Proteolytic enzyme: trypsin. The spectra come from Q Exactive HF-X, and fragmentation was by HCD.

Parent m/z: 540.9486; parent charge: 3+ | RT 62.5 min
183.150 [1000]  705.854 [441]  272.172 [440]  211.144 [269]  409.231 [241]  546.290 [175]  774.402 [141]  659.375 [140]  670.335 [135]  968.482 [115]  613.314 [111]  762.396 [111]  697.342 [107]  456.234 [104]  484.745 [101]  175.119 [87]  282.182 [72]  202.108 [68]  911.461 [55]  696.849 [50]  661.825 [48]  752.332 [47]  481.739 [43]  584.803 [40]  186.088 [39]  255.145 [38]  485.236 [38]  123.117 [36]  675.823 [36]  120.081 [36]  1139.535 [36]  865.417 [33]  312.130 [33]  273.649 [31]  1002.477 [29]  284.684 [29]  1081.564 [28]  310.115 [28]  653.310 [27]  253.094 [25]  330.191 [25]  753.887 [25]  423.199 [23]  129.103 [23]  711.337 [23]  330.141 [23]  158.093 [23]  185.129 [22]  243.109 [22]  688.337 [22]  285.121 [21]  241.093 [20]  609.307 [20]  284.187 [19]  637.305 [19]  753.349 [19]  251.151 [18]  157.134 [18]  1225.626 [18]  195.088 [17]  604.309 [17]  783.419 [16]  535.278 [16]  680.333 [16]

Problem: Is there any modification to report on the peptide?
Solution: No modification to report.

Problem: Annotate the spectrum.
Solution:
- 175.119: y1
- 272.172: y2
- 409.231: y3
- 546.290: y4
- 273.649: y4++
- 659.375: y5
- 330.191: y5++
- 774.402: y6
- 911.461: y7
- 456.234: y7++
- 968.482: y8
- 484.745: y8++
- 1081.564: y9
- 584.803: y10++
- 1225.626: y11
- 613.314: y11++
- 670.335: y12++
- 705.854: y13++
- 762.396: y14++
- 211.144: b2
- 282.182: b3
- 481.739: b10++
- 158.093: y1-NH3
- 255.145: y2-NH3
- 604.309: y11-H2O++
- 661.825: y12-NH3++
- 696.849: y13-H2O++
- 697.342: y13-NH3++
- 753.887: y14-NH3++
- 183.150: a2
- 535.278: p-NH3+++
- 157.134: internal-IA-CO
- 185.129: internal-IA
- 186.088: internal-AN
- 195.088: internal-GH
- 243.109: internal-ANG
- 251.151: internal-IH
- 253.094: internal-HD
- 310.115: internal-GHD
- 330.141: internal-ANGS
- 423.199: internal-LGHD

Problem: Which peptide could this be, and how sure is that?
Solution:
1. PIANGSLGHDIHHPR | near certain

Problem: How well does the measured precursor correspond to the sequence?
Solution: The calculated m/z is 540.9500, so the error is -2.5 ppm.

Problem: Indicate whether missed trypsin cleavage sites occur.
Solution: None present.

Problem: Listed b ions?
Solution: b2, b3 and b10.